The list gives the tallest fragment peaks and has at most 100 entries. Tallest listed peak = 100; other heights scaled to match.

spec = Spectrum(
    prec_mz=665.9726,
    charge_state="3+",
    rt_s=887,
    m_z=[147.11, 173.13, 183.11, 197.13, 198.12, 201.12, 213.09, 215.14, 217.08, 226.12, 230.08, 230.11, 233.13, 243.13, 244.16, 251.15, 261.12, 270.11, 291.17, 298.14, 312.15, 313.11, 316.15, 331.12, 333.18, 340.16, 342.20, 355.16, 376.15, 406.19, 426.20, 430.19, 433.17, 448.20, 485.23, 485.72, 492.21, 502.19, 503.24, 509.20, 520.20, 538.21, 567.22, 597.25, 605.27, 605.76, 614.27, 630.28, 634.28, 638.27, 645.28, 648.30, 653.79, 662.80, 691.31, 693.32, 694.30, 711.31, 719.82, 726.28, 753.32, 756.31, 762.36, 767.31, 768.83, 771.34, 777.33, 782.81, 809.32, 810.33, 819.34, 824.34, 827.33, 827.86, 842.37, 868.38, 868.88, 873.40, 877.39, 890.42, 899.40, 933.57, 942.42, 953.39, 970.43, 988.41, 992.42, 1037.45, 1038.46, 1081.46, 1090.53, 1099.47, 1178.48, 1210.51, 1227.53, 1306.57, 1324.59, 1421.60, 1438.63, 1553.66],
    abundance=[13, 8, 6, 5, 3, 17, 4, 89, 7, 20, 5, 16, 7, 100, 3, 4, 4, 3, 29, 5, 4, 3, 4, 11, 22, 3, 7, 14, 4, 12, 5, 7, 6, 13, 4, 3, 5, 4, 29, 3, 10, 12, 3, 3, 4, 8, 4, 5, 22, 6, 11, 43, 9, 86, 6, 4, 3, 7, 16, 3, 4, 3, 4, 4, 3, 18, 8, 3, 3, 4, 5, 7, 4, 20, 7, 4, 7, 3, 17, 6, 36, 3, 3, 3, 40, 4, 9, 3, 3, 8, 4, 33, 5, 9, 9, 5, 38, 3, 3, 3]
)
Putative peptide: LEVTDNPQEAGAHWDGEK, probability 99%
Modifications: none | Precursor error: -0.5 ppm | Explained intensity: 70% | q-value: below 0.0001 | Order not shown by the fragments: L1-E2, G16-E17
What each peak is: 147.11 -> y_1+ | 173.13 -> internal VT-CO | 183.11 -> internal VT-H2O | 198.12 -> internal PQ-CO | 201.12 -> internal VT | 215.14 -> a_2+ | 217.08 -> internal TD | 226.12 -> internal PQ | 230.08 -> internal DN | 243.13 -> b_2+ | 313.11 -> internal TDN-H2O | 316.15 -> y_3-NH3+ | 331.12 -> internal TDN | 333.18 -> y_3+ | 340.16 -> internal NPQ | 342.20 -> b_3+ | 355.16 -> internal PQE | 426.20 -> internal PQEA | 430.19 -> y_4-H2O+ | 448.20 -> y_4+ | 485.72 -> y_9++ | 605.27 -> y_11-H2O++ | 605.76 -> y_11-NH3++ | 614.27 -> y_11++ | 634.28 -> y_5+ | 653.79 -> y_12-H2O++ | 662.80 -> y_12++ | 711.31 -> y_13-NH3++ | 719.82 -> y_13++ | 771.34 -> y_6+ | 777.33 -> y_14++ | 819.34 -> y_15-NH3++ | 827.86 -> y_15++ | 842.37 -> y_7+ | 868.38 -> y_16-H2O++ | 868.88 -> y_16-NH3++ | 877.39 -> y_16++ | 899.40 -> y_8+ | 970.43 -> y_9+ | 1081.46 -> y_10-H2O+ | 1099.47 -> y_10+ | 1210.51 -> y_11-NH3+ | 1227.53 -> y_11+ | 1306.57 -> y_12-H2O+ | 1324.59 -> y_12+ | 1421.60 -> y_13-NH3+ | 1438.63 -> y_13+ | 1553.66 -> y_14+

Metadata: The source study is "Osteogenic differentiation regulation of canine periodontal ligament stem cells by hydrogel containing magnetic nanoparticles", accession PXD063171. Sample source (organism): Canis lupus lupus. Sample conditions: material: periodontal ligament stem cells. Protein digestion was performed with trypsin. The instrument in this experiment was Q Exactive.